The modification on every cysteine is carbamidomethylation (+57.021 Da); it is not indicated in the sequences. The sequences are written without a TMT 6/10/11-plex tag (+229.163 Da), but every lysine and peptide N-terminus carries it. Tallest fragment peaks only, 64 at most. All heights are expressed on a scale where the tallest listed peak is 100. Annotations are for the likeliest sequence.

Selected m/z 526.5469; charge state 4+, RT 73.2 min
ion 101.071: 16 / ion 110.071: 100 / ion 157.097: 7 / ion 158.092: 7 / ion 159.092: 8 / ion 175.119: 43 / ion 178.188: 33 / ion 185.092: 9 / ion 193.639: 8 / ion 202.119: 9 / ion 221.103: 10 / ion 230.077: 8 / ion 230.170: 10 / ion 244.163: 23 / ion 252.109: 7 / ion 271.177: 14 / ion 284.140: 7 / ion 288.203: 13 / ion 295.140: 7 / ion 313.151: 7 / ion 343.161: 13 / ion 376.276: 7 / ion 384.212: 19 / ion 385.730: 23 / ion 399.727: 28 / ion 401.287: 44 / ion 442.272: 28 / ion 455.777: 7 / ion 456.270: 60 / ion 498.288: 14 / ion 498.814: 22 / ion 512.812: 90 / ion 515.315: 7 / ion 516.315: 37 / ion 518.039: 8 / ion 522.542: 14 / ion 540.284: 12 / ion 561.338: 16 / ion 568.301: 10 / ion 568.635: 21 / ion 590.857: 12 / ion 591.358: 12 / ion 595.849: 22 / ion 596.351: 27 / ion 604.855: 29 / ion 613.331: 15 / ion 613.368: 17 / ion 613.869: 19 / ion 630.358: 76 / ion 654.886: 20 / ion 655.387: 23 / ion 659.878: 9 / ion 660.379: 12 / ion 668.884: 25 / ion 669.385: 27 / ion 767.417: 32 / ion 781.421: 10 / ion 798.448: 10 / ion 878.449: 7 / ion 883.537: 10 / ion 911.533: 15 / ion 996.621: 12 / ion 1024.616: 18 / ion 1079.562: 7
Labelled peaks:
175.119,y1
288.203,y2
401.287,y3
516.315,y4
630.358,y5
767.417,y6
384.212,y6++
1079.562,y9
540.284,y9++
193.639,b1++
515.315,b2
798.448,b4
399.727,b4++
911.533,b5
456.270,b5++
1024.616,b6
512.812,b6++
561.338,b7++
604.855,b8++
668.884,b9++
568.301,b12+++
158.092,y1-NH3
271.177,y2-NH3
613.331,y5-NH3
878.449,y7-NH3
498.288,b2-NH3
781.421,b4-NH3
595.849,b8-H2O++
659.878,b9-H2O++
883.537,a5
996.621,a6
157.097,internal-PS-CO
185.092,internal-PS
230.077,internal-ND
252.109,internal-HN
284.140,internal-PW
295.140,internal-PSQ-H2O
313.151,internal-PSQ
343.161,internal-NDI
101.071,imm(Q)
110.071,imm(H)
159.092,imm(W)
230.170,cleaved tag
596.351,b8-H2O++ 13C
660.379,b9-H2O++ 13C
669.385,b9++ 13C
ID: REPWLLPSQHNDIIR
Assignment confidence: almost certain, 99%
Theoretical neutral mass: 2102.1588 Da | Taxon: Homo sapiens | Order not fixed by the main ion series: P3-W4

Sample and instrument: This one is from Homo sapiens. The study examines how exposure to conventional glucose-based peritoneal dialysis fluid changes the proteome of peritoneal vascular endothelium. Omental arterioles were micro-dissected from biopsies of children on peritoneal dialysis and of age-matched controls with normal renal function, then compared by TMT multiplexed proteomics; a parallel in vitro endothelial cell model tested dialysis fluid with and without alanyl-glutamine. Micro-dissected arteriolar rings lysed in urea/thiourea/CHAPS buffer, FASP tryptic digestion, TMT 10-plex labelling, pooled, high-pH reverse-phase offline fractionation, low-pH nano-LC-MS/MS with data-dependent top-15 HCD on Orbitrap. Proteins were cut into peptides with trypsin. For these measurements the instrument was Q Exactive and fragmentation was done by HCD.